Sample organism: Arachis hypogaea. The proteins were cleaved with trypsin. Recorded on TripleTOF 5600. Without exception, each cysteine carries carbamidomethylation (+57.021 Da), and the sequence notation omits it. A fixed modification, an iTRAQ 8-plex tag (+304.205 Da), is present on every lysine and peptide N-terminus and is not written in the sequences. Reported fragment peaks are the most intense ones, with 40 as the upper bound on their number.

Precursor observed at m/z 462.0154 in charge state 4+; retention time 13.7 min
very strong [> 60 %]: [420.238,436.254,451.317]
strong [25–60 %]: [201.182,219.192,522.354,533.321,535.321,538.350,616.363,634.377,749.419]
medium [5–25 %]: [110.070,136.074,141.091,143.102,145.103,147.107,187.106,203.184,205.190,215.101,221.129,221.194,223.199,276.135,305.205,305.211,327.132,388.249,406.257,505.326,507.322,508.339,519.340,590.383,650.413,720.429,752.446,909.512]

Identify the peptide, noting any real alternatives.
DITFQNTAGAAK
Probability correct: 99%

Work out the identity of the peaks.
- y1, 451.317
- y2, 522.354
- y4, 650.413
- b1, 420.238
- b2, 533.321
- b3, 634.377
- b3-H2O, 616.363
- a2, 505.326
- intact tag, 305.211

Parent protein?
Pectinesterase (Ahy_A02g009573, A0A445EHF2), residues 381 to 392; the same sequence is also encoded elsewhere (other genes: 1).

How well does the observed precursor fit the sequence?
+3.9 ppm, based on a calculated m/z of 462.0136.

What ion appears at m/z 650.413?
m/z 650.413 represents y4, namely the last 4 residues (GAAK), charge 1+.